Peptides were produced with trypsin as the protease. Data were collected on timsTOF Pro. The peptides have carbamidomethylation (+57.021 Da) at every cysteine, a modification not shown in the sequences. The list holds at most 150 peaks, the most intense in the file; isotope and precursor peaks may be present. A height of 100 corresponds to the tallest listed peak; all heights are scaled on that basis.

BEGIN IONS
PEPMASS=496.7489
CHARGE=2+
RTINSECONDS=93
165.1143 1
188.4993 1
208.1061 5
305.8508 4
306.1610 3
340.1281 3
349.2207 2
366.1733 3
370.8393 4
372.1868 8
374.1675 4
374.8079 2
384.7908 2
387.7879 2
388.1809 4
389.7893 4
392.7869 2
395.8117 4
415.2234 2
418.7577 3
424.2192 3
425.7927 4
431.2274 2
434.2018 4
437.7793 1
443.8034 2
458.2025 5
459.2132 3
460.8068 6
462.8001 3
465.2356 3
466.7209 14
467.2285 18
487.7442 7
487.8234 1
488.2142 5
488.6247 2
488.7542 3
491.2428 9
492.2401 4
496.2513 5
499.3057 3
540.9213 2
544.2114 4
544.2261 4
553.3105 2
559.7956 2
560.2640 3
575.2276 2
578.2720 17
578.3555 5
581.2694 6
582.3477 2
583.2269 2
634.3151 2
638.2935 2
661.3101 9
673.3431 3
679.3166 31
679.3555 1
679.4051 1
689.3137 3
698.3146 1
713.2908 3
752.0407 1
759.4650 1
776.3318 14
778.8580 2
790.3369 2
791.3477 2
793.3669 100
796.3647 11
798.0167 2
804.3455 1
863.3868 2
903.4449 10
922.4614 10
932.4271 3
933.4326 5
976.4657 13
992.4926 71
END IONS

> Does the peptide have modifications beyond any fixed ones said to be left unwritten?
No modification to report.

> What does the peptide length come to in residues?
9 residues in total.

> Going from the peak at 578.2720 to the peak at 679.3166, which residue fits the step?
The gap equals 101.0446 and corresponds to threonine (T), which has a residue mass of 101.0477.

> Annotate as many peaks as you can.
793.37: y7; 992.49: precursor; 679.32: y6; 578.27: y5; 776.33: y7-NH3; 903.44: y8-H2O; 661.31: y6-H2O; 491.24: y4; 487.74: precursor-H2O++; 374.17: internal TSNA; 388.18: y7-H2O++; 306.16: y2; 560.26: y5-H2O; 415.22: b4; 431.23: internal KNTS

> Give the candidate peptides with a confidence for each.
AKNTSNAMR
ID confidence: 99%

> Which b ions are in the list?
b4.

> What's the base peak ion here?
The annotation at m/z 793.3669 is y7, which stands for the last 7 residues (NTSNAMR), charge 1+.

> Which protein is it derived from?
Large ribosomal subunit protein uL3 (rplC, Q9A8V3), residues 63 to 71.